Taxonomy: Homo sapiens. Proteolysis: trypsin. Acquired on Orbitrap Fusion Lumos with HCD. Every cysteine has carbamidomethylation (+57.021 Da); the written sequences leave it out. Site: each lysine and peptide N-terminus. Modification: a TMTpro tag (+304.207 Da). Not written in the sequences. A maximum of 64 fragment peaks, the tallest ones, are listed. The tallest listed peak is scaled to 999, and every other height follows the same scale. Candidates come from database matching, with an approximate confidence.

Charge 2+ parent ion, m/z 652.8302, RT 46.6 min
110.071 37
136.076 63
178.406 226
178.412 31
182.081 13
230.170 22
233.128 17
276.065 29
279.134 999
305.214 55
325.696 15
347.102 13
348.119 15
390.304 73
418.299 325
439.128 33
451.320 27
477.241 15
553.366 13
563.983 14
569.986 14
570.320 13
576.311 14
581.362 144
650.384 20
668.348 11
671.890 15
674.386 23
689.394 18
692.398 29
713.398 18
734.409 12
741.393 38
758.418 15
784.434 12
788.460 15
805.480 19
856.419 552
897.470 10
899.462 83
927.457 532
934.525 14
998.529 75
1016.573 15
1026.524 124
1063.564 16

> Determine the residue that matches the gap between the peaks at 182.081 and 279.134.
The step is 97.053; proline (P) has residue mass 97.053 and matches it.

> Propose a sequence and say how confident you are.
IYCDAVPY (very strong)

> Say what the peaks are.
136.076 = Y immonium, 182.081 = y1, 276.065 = internal-CD, 279.134 = y2, 305.214 = cleaved tag, 347.102 = internal-CDA, 390.304 = a1, 418.299 = b1, 439.128 = internal-YCD, 553.366 = a2, 581.362 = b2, 713.398 = a3, 741.393 = b3, 856.419 = b4, 899.462 = a5, 927.457 = b5, 998.529 = a6, 1026.524 = b6

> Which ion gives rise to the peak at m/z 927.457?
The ion observed at m/z 927.457 is b5. It represents the first 5 residues (IYCDA), charge 1+.

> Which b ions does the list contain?
b1, b2, b3, b4, b5 and b6.

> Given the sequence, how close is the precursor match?
The computed m/z is 652.8294; the error is therefore +1.2 ppm.

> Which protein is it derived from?
Lethal(3)malignant brain tumor-like protein 2 (L3MBTL2, Q969R5), residues 406 to 413.